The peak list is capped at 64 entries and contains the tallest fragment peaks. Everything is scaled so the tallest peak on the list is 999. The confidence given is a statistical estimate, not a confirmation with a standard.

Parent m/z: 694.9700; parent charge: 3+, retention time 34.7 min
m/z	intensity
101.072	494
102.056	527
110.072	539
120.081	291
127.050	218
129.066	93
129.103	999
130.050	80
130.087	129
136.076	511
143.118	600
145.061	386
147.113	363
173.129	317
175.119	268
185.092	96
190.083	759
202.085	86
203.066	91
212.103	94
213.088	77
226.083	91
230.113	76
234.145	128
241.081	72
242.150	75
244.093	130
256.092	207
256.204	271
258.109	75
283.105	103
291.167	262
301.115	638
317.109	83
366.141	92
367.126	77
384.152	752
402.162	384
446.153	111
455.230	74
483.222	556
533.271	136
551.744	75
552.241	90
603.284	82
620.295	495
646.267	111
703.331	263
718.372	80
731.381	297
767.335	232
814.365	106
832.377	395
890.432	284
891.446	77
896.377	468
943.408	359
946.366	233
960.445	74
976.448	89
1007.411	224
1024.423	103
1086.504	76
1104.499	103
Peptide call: GDQTVSDNELQEM[+15.9949]SNQGSK
ID confidence: 0.99
Modified residues: oxidation on M13; Theoretical neutral mass: 2081.8808 Da; Mass error: +3.6 ppm; Matched intensity: 52%; Bond coverage: 11 of 18; Taxon: Homo sapiens
What each peak is: 101.072 imm(Q), 102.056 imm(E), 129.103 y1-H2O, 130.087 y1-NH3, 145.061 a2, 147.113 y1, 234.145 y2, 283.105 b3-H2O, 291.167 y3, 301.115 b3, 317.109 SDN internal, 384.152 b4-H2O, 402.162 b4, 446.153 SDNE internal, 483.222 b5-H2O, 533.271 y5, 620.295 y6, 767.335 y7, 832.377 y15-H2O^2, 896.377 y8, 946.366 b9, 1007.411 y9-NH3, 1024.423 y9

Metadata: Sample from Homo sapiens. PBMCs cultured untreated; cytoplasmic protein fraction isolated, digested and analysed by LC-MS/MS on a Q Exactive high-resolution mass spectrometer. Sample details: material: peripheral blood mononuclear cells; treatment: untreated control; extract: cytoplasmic proteins; method: LC-MS/MS, Q Exactive. Fragmentation mode: HCD.